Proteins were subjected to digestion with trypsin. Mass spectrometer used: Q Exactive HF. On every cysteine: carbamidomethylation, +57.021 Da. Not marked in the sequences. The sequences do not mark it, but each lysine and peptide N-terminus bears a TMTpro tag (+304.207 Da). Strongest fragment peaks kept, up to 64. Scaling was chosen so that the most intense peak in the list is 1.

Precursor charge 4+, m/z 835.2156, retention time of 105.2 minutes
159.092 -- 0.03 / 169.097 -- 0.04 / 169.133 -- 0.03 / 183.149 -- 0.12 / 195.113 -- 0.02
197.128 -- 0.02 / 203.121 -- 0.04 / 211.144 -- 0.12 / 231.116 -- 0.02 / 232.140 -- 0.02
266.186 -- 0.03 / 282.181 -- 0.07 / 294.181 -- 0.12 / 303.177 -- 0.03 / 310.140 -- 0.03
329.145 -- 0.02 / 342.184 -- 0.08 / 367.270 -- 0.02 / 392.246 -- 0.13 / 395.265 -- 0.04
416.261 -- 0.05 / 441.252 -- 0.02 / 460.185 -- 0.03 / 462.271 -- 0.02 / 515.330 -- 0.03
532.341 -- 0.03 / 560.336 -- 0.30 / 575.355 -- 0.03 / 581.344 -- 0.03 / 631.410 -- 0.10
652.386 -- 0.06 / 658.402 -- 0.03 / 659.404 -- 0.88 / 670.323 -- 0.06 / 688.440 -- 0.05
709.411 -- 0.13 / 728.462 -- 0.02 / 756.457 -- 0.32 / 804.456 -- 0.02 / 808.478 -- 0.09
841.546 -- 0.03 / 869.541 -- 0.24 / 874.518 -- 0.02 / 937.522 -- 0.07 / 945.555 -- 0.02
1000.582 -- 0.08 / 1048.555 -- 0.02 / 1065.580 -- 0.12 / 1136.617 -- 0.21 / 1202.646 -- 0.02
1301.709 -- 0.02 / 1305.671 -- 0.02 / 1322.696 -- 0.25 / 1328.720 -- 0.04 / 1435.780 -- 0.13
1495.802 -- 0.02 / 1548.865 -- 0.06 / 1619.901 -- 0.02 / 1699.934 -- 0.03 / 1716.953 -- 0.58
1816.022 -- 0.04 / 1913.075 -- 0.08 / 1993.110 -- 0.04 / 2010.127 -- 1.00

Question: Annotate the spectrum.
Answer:
immonium W 159.092
PA internal 169.097
VP-CO internal 169.133
PI-CO internal 183.149
PP internal 195.113
VP internal 197.128
MV-CO internal 203.121
PI internal 211.144
MV internal 231.116
y2 232.140
PAL internal 282.181
PPV internal 294.181
y3 303.177
DPP internal 310.140
VND internal 329.145
PIM internal 342.184
b1 392.246
PALL internal 395.265
y4 416.261
VPIM internal 441.252
MVND internal 460.185
PPVPA internal 462.271
y5 515.330
a3 532.341
b3 560.336
PPVPAL internal 575.355
PALLW internal 581.344
a4 631.410
y6 652.386
b4 659.404
PIMVND internal 670.323
y7 709.411
a5 728.462
b5 756.457
y8 808.478
a6 841.546
b6 869.541
y9 937.522
b7 1000.582
y10-NH3 1048.555
y10 1065.580
y11 1136.617
y12-NH3 1305.671
y12 1322.696
b10 1328.720
y13 1435.780
y14 1548.865
y15 1619.901
y16-NH3 1699.934
y16 1716.953
y17 1816.022
y18 1913.075
y19-NH3 1993.110
y19 2010.127

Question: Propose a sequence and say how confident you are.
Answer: SPAVPIMVNDPPVPALLWAQEVGHVLAGR [0.99]

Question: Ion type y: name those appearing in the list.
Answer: y2, y3, y4, y5, y6, y7, y8, y9, y10, y11, y12, y13, y14, y15, y16, y17, y18 and y19.

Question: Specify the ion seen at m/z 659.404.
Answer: m/z 659.404 is due to b4, that is, the first 4 residues (SPAV), charge 1+.

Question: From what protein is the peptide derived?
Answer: Seipin (Bscl2, A0A8I5Y6M7), residues 80 to 108.

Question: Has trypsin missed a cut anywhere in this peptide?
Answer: Count: 0.